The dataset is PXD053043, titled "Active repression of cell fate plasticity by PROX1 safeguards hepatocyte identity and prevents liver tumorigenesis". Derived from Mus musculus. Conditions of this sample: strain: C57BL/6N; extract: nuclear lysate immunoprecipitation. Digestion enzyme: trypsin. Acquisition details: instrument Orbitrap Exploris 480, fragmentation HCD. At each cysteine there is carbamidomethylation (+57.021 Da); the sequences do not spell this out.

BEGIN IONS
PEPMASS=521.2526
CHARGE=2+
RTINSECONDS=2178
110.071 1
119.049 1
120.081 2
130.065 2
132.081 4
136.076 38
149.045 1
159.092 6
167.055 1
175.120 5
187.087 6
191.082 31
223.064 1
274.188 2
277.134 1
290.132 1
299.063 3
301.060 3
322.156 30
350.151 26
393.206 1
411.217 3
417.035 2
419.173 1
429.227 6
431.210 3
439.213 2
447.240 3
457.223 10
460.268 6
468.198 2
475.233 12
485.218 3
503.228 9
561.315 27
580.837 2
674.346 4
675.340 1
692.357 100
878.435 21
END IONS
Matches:
- YWMTWVR, near certain, 99%
Theoretical neutral mass: 1040.4902 Da
Error: +0.4 ppm
Intensity explained: 70%
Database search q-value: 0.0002
Precursor neutral mass: 1040.491 Da
Stretches of unproven order: none
Ion assignments:
136.076,imm. Y
159.092,imm. W
175.120,y(1)
274.188,y(2)
322.156,a(2)
350.151,b(2)
419.173,internal-WMT
431.210,y(6)-NH3(2+)
460.268,y(3)
561.315,y(4)
674.346,y(5)-H2O
692.357,y(5)
878.435,y(6)